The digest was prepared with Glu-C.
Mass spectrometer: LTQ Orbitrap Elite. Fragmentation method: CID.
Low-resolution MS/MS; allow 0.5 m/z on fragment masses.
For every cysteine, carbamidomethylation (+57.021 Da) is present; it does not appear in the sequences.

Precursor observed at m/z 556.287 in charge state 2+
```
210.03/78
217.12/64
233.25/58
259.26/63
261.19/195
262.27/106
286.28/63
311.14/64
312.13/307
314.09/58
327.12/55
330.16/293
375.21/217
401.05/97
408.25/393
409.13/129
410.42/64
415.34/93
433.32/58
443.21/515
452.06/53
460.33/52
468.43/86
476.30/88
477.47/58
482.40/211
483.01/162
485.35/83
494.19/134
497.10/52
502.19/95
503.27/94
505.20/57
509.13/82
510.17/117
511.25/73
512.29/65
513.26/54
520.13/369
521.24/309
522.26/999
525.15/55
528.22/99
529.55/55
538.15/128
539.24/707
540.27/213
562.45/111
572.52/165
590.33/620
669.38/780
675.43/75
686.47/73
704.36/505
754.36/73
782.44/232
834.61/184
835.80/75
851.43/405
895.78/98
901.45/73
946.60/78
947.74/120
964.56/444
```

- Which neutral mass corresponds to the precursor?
  1110.559 Da, calculated as (m/z − 1.00728) × 2.

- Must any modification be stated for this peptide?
  No, none to report.

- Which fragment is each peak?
  b2 = 217.12; y2 = 261.19; b3-H2O = 312.13; b3 = 330.16; y3 = 408.25; y3 M+1 = 409.13; b4 = 443.21; y4-NH3 = 505.20; y4 = 522.26; b5 = 590.33; y5 = 669.38; b6-H2O = 686.47; b6 = 704.36; y6 = 782.44; b7 = 851.43; b8-H2O = 946.60; b8 = 964.56

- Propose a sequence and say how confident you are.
  DTIIFNFLE, near certain

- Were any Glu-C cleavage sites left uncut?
  Zero.

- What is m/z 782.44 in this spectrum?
  Identity of m/z 782.44: y6 - the last 6 residues (IFNFLE), charge 1+.

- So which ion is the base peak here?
  m/z: 522.26 | Ion: y4 | Description: the last 4 residues (NFLE), charge 1+